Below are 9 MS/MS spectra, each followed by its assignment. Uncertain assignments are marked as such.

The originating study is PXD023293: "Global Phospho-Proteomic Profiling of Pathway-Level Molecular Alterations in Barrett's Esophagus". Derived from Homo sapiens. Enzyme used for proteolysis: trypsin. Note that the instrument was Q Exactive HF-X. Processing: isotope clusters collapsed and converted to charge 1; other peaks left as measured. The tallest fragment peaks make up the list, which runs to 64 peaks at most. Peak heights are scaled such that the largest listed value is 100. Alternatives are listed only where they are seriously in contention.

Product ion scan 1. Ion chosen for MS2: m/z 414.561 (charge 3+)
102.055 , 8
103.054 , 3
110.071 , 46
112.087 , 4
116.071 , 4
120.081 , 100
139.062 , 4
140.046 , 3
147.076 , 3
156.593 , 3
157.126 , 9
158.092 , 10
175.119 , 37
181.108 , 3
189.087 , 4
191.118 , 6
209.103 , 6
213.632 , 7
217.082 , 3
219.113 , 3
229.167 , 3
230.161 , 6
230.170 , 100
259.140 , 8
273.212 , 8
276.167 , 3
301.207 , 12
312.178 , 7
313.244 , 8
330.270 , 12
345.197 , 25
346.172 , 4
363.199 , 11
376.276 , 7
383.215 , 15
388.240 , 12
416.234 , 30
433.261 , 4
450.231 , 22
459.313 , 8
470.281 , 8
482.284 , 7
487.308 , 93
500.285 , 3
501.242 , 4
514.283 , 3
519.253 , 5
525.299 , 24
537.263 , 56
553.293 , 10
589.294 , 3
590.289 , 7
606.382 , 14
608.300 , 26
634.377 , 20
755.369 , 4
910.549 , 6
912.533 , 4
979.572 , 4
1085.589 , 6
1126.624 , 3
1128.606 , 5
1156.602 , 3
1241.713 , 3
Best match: K(tmt)EFASSSTR 0.95
Elemental formula: C50[13C]4H89N14[15N]O18
Fragment assignments:
m/z 102.055: immonium E
m/z 112.087: immonium R-NH3
m/z 120.081: immonium F
m/z 158.092: y1-NH3
m/z 175.119: y1
m/z 189.087: int. ST
m/z 191.118: int. FA-CO
m/z 219.113: int. FA
m/z 230.170: intact tag
m/z 259.140: y2-NH3
m/z 276.167: y2
m/z 330.270: a1
m/z 346.172: y3-NH3
m/z 363.199: y3
m/z 450.231: y4
m/z 459.313: a2
m/z 470.281: b2-NH3
m/z 487.308: b2
m/z 519.253: y5-H2O
m/z 537.263: y5
m/z 590.289: y6-H2O
m/z 606.382: a3
m/z 608.300: y6
m/z 634.377: b3
m/z 755.369: y7

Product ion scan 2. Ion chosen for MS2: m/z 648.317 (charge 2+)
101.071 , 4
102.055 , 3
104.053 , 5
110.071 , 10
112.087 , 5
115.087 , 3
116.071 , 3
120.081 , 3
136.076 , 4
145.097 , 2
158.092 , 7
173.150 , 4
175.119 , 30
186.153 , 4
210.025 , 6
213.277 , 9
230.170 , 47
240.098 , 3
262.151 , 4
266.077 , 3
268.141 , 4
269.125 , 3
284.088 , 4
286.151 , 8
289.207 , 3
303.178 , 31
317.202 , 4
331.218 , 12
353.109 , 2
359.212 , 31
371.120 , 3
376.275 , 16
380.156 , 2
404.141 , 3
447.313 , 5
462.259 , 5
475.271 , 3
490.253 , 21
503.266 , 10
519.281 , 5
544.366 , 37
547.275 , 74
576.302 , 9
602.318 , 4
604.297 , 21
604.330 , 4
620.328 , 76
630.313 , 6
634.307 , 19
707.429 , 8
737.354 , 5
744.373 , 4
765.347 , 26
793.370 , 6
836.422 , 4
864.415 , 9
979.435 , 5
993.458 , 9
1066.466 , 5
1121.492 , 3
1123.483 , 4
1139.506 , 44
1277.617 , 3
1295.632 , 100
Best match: (tmt)-SGEMMVEQR 0.99
Elemental formula: C49[13C]4H91N14[15N]O18S2
Fragment assignments:
m/z 101.071: immonium Q
m/z 102.055: immonium E
m/z 104.053: immonium M
m/z 112.087: immonium R-NH3
m/z 158.092: y1-NH3
m/z 175.119: y1
m/z 230.170: intact tag
m/z 286.151: y2-NH3
m/z 289.207: a1
m/z 303.178: y2
m/z 317.202: b1
m/z 475.271: a3
m/z 503.266: b3
m/z 634.307: b4
m/z 737.354: a5
m/z 765.347: b5
m/z 793.370: y6
m/z 836.422: a6
m/z 864.415: b6
m/z 979.435: y8
m/z 993.458: b7
m/z 1295.632: parent

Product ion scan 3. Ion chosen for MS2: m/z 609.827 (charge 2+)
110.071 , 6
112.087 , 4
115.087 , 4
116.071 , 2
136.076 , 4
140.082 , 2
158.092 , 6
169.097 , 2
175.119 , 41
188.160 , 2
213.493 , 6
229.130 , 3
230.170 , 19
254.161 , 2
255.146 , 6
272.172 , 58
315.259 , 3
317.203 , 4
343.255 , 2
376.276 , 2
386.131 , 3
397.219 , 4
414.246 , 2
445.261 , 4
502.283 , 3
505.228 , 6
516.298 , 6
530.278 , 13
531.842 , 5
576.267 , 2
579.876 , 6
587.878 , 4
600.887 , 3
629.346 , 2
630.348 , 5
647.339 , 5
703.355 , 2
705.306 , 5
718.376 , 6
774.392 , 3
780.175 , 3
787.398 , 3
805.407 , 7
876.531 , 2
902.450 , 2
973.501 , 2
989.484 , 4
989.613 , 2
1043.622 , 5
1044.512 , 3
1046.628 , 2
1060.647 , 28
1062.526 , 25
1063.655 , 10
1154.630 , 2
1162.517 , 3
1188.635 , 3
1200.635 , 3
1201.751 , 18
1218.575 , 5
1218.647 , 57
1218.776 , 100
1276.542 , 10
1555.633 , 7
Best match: (tmt)-SQAMASPAAR 0.99
Elemental formula: C47[13C]4H88N15[15N]O16S
Fragment assignments:
m/z 112.087: immonium R-NH3
m/z 158.092: y1-NH3
m/z 175.119: y1
m/z 229.130: y2-NH3
m/z 230.170: intact tag
m/z 317.203: b1
m/z 397.219: y4-NH3
m/z 414.246: y4
m/z 445.261: b2
m/z 516.298: b3
m/z 647.339: b4
m/z 703.355: y7
m/z 718.376: b5
m/z 774.392: y8
m/z 787.398: b6-H2O
m/z 805.407: b6
m/z 973.501: b8
m/z 1218.647: parent

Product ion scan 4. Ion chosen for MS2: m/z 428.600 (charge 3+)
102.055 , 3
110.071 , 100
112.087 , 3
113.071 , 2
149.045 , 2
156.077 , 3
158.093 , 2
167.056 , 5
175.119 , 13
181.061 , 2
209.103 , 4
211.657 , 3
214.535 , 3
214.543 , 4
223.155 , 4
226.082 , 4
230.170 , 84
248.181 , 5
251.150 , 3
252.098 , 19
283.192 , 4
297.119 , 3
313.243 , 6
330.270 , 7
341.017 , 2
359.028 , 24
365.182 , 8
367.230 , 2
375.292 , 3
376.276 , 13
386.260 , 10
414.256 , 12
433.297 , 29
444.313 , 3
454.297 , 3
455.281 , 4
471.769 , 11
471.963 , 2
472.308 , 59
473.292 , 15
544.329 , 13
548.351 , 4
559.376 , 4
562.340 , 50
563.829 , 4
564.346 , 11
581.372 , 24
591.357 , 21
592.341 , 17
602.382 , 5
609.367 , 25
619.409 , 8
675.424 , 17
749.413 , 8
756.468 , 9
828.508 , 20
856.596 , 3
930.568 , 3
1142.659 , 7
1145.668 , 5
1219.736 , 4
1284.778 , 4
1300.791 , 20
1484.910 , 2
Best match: K(tmt)NHLEGK(tmt) 0.85
Elemental formula: C51[13C]8H100N14[15N]2O15
Fragment assignments:
m/z 102.055: immonium E
m/z 110.071: immonium H
m/z 223.155: int. HL-CO
m/z 230.170: intact tag
m/z 251.150: int. HL
m/z 330.270: a1
m/z 376.276: y1
m/z 433.297: y2
m/z 444.313: a2
m/z 454.297: b2-H2O
m/z 455.281: b2-NH3
m/z 472.308: b2
m/z 544.329: y3-H2O
m/z 562.340: y3
m/z 581.372: a3
m/z 591.357: b3-H2O
m/z 592.341: b3-NH3
m/z 609.367: b3
m/z 675.424: y4

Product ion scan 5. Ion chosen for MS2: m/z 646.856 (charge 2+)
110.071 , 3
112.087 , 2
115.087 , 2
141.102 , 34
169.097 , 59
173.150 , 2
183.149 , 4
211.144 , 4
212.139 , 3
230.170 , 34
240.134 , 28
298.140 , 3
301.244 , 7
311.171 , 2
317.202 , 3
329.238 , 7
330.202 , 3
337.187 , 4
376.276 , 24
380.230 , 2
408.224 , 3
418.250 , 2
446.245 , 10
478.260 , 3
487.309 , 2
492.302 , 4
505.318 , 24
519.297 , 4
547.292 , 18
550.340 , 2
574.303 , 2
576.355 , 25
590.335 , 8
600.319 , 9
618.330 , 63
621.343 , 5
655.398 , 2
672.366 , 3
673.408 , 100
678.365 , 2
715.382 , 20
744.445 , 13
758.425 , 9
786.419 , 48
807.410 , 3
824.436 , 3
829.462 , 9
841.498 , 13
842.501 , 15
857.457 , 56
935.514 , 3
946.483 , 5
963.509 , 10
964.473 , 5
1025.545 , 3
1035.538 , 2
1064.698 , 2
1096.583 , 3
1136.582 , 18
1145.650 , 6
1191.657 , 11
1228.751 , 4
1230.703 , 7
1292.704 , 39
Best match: (tmt)-VYEGERPLT 0.70
Fragment assignments:
m/z 112.087: immonium R-NH3
m/z 230.170: intact tag
m/z 301.244: a1
m/z 329.238: b1
m/z 330.202: y3
m/z 492.302: b2
m/z 621.343: b3
m/z 672.366: y6
m/z 678.365: b4
m/z 807.410: b5
m/z 935.514: a6
m/z 946.483: b6-NH3
m/z 963.509: b6
m/z 964.473: y8
m/z 1292.704: parent

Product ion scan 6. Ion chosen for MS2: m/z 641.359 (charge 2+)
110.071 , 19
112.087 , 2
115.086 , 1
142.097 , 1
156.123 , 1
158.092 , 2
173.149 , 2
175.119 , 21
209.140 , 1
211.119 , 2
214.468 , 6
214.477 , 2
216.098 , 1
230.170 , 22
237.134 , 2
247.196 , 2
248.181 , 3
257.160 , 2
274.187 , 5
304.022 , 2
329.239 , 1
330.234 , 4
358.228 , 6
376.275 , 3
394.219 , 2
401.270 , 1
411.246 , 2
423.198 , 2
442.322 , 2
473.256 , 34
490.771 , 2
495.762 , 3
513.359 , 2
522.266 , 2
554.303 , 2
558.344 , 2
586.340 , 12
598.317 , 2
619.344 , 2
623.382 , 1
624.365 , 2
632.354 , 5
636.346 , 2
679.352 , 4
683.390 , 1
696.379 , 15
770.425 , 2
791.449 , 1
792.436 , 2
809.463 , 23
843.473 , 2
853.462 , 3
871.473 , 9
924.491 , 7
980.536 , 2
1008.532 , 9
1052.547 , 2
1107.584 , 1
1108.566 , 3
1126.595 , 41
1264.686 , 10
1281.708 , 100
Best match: (tmt)-QDIPSTHVR 0.99
Elemental formula: C52[13C]4H93N16[15N]O17
Fragment assignments:
m/z 110.071: immonium H
m/z 112.087: immonium R-NH3
m/z 158.092: y1-NH3
m/z 175.119: y1
m/z 209.140: int. HV-CO
m/z 230.170: intact tag
m/z 237.134: int. HV
m/z 257.160: y2-NH3
m/z 274.187: y2
m/z 330.234: a1
m/z 358.228: b1
m/z 394.219: y3-NH3
m/z 411.246: y3
m/z 423.198: int. PSTH
m/z 473.256: b2
m/z 495.762: b7-H2O 2+
m/z 522.266: int. PSTHV
m/z 554.303: b8 2+
m/z 558.344: a3
m/z 586.340: b3
m/z 632.354: parent-H2O 2+
m/z 679.352: y6-NH3
m/z 683.390: b4
m/z 696.379: y6
m/z 770.425: b5
m/z 791.449: y7-H2O
m/z 792.436: y7-NH3
m/z 809.463: y7
m/z 843.473: a6
m/z 853.462: b6-H2O
m/z 871.473: b6
m/z 924.491: y8
m/z 980.536: a7
m/z 1008.532: b7
m/z 1281.708: parent

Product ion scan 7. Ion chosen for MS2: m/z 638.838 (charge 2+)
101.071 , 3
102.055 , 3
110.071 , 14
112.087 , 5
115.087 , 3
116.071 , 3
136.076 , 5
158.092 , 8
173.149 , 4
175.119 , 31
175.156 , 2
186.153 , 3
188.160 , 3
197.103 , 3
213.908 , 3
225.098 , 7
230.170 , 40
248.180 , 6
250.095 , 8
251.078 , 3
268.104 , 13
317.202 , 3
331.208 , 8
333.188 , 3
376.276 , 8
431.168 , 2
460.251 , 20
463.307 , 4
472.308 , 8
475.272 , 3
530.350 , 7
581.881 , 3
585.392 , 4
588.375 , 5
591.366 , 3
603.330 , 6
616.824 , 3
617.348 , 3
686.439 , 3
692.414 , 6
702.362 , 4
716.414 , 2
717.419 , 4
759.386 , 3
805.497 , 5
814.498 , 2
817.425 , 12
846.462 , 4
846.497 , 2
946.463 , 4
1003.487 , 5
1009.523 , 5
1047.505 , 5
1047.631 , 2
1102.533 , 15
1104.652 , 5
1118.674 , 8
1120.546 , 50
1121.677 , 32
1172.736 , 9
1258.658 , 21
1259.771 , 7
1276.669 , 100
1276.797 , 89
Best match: (tmt)-SGTQVDEGVR 0.99
Elemental formula: C49[13C]4H90N15[15N]O20
Fragment assignments:
m/z 101.071: immonium Q
m/z 102.055: immonium E
m/z 112.087: immonium R-NH3
m/z 158.092: y1-NH3
m/z 175.119: y1
m/z 230.170: intact tag
m/z 317.202: b1
m/z 331.208: y3
m/z 460.251: y4
m/z 475.272: b3
m/z 603.330: b4
m/z 817.425: b6
m/z 946.463: b7
m/z 1003.487: b8
m/z 1276.669: parent

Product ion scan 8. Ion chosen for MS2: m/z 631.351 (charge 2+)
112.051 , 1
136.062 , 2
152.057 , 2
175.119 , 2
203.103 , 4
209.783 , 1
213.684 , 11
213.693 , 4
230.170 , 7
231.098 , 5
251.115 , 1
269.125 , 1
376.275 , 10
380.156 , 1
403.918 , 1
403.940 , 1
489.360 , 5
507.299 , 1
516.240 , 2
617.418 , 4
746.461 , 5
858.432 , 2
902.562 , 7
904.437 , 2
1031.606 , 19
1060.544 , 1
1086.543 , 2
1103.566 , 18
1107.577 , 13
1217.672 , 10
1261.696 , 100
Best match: TEEREQIK(tmt) 0.99
Elemental formula: C50[13C]4H93N14[15N]O19
Fragment assignments:
m/z 203.103: a2
m/z 230.170: intact tag
m/z 231.098: b2
m/z 376.275: y1
m/z 489.360: y2
m/z 507.299: y6-H2O 2+
m/z 516.240: b4
m/z 617.418: y3
m/z 746.461: y4
m/z 902.562: y5
m/z 1031.606: y6
m/z 1261.696: parent

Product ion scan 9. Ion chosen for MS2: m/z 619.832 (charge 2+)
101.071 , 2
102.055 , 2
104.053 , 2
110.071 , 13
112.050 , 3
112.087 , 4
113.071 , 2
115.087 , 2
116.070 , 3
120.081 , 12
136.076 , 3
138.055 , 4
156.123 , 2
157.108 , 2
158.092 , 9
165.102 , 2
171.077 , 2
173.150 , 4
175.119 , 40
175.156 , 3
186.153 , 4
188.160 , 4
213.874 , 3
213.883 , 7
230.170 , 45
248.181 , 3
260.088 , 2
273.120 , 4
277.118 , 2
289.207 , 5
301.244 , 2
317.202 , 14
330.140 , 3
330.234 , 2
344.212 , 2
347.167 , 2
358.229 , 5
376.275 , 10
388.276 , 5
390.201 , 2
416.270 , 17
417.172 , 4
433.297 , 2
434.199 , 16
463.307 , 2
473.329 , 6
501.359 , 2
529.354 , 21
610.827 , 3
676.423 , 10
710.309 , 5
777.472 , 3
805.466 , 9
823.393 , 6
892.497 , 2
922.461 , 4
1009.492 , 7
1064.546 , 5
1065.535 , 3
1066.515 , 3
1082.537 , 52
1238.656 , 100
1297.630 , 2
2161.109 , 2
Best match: (tmt)-SVIFESGDR 0.99
Elemental formula: C51[13C]4H88N13[15N]O18
Fragment assignments:
m/z 102.055: immonium E
m/z 112.087: immonium R-NH3
m/z 120.081: immonium F
m/z 157.108: y1-H2O
m/z 158.092: y1-NH3
m/z 175.119: y1
m/z 230.170: intact tag
m/z 260.088: int. SGD
m/z 273.120: y2-NH3
m/z 289.207: a1
m/z 317.202: b1
m/z 330.140: y3-NH3
m/z 347.167: y3
m/z 388.276: a2
m/z 390.201: int. IFE
m/z 416.270: b2
m/z 417.172: y4-NH3
m/z 434.199: y4
m/z 501.359: a3
m/z 529.354: b3
m/z 610.827: parent-H2O 2+
m/z 676.423: b4
m/z 710.309: y6
m/z 777.472: a5
m/z 805.466: b5
m/z 823.393: y7
m/z 892.497: b6
m/z 922.461: y8
m/z 1064.546: b8
m/z 1238.656: parent